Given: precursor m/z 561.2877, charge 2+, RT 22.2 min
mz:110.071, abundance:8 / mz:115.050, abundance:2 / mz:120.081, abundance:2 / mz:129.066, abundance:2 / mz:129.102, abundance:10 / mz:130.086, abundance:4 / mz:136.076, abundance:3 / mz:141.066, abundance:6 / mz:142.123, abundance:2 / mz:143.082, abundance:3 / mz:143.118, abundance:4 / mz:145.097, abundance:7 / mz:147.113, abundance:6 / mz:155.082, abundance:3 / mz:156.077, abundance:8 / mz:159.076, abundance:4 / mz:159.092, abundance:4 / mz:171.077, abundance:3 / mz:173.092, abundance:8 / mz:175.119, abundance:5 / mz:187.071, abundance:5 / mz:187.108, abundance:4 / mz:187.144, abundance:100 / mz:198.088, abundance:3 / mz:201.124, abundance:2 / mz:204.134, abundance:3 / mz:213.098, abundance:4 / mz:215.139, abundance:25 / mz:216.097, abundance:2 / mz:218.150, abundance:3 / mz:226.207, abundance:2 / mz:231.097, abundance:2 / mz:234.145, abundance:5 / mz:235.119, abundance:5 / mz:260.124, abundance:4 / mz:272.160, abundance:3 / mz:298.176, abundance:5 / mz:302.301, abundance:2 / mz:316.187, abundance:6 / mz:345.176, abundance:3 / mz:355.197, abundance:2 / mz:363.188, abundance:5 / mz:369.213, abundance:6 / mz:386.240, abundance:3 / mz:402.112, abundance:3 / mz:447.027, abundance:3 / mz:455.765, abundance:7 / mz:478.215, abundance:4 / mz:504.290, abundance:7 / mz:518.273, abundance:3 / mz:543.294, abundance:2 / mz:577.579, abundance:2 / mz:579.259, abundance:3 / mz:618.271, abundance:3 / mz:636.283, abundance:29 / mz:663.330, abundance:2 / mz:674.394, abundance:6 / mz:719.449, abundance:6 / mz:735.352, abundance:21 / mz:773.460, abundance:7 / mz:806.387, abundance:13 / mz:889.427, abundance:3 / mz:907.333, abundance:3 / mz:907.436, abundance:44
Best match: TITAVGTDESK [almost certain, 99%]
Molecular formula: C46H80N12O20 | Calculated monoisotopic mass: 1120.5612 Da | Precursor error: -0.3 ppm | Explained intensity: 69% | Cleavages seen: 9 of 10 | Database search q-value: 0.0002 | Source protein: Uncharacterized protein (A0A0F7SRG6) | Position in protein: 86-96 | Organism: Phaffia rhodozyma | Precursor neutral mass: 1120.561 Da | Residues the ladder does not order: T1-I2
Peak identities: 187.144 -> a2 | 907.436 -> y9 | 636.283 -> y6 | 215.139 -> b2 | 735.352 -> y7 | 806.387 -> y8 | 129.102 -> y1-18 | 173.092 -> int(TA) | 145.097 -> int(TA-28) | 147.113 -> y1 | 316.187 -> b3 | 141.066 -> int(GT-18) | 369.213 -> b4-18 | 363.188 -> y3 | 298.176 -> b3-18 | 234.145 -> y2 | 159.076 -> int(GT) | 478.215 -> y4 | 130.086 -> y1-17 | 579.259 -> y5 | 345.176 -> y3-18 | 889.427 -> y9-18 | 618.271 -> y6-18 | 272.160 -> int(TAV) | 155.082 -> int(TA-18)

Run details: Sample: Phaffia rhodozyma. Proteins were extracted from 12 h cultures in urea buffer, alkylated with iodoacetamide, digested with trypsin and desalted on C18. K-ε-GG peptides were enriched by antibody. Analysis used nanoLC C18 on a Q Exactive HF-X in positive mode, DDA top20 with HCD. The sample: strain: CBS 6938; genotype: wild type; material: cells; time: 12 h culture; extract: K-ε-GG ubiquitin remnant peptide enrichment. Protein cleavage by trypsin. Setup: Q Exactive HF-X, HCD.